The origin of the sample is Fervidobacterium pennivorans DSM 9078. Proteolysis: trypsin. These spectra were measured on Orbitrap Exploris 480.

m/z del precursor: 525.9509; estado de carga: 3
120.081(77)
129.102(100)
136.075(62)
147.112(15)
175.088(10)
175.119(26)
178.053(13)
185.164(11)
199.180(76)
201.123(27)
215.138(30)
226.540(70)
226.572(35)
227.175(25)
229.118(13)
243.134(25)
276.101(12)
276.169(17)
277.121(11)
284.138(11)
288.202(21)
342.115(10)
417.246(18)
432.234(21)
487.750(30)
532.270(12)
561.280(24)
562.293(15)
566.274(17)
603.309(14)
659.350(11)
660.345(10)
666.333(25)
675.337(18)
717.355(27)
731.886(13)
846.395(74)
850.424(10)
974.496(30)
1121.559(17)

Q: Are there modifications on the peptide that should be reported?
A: No reportable modification.

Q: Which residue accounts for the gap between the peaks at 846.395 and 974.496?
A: With a residue mass of 128.095, lysine (K) matches the gap of 128.101.

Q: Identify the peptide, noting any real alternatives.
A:
1. ILEVFKENADEIR, 0.99

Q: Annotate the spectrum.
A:
| m/z | ion |
|---|---|
| 120.081 | imm F |
| 199.180 | a2+ |
| 846.395 | y7+ |
| 487.750 | y8++ |
| 974.496 | y8+ |
| 215.138 | internal-LE-CO |
| 201.123 | internal-EV-CO |
| 717.355 | y6+ |
| 175.119 | y1+ |
| 243.134 | internal-LE |
| 666.333 | y11-H2O++ |
| 227.175 | b2+ |
| 561.280 | y9++ |
| 288.202 | y2+ |
| 417.246 | y3+ |
| 675.337 | y11++ |
| 276.169 | internal-FK |
| 1121.559 | y9+ |
| 603.309 | y5+ |
| 229.118 | internal-EV |
| 731.886 | y12++ |
| 532.270 | y4+ |

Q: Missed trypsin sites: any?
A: Missed cleavages: 1; C-terminal to K6.